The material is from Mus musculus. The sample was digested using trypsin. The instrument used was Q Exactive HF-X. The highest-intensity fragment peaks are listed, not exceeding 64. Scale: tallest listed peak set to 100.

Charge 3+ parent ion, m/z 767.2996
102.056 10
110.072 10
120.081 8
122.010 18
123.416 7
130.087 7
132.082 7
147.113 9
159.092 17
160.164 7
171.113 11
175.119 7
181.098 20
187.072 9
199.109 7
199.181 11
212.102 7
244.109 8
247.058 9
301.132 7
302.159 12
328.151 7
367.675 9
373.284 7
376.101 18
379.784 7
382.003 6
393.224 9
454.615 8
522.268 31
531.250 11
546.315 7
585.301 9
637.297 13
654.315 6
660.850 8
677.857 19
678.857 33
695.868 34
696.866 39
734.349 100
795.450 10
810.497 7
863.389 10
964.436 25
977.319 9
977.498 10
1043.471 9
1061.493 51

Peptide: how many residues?
Peptide length = 20 residues.

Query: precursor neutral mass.
Subtract 1.00728 from the m/z and multiply the result by 3: 2298.877 Da.

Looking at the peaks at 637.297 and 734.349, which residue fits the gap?
The gap amounts to 97.052; the matching residue is proline (P) at residue mass 97.053.

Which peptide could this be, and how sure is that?
GEGWGDPC(mmts)ELC(mmts)PTEPDEAFR - very strong

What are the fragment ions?
- 734.35: y6
- 1061.49: y9
- 522.27: y4
- 964.44: y8
- 181.10: int. PT-H2O
- 376.10: int. PC(mmts)E
- 159.09: imm(W)
- 637.30: y5
- 531.25: y9++
- 171.11: int. PT-CO
- 102.06: imm(E)
- 863.39: y7
- 367.68: y6++
- 187.07: b2
- 977.32: b9
- 247.06: int. PC(mmts)
- 393.22: y3
- 244.11: int. GW
- 120.08: imm(F)
- 301.13: int. GWG
- 328.15: int. PTE
- 199.11: int. PT
- 175.12: y1

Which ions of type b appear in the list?
b2 and b9.

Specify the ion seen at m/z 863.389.
m/z 863.389 is identified as y7, representing the last 7 residues (EPDEAFR), charge 1+.

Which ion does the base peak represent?
m/z 734.349 is assigned as y6, that is, the last 6 residues (PDEAFR), charge 1+.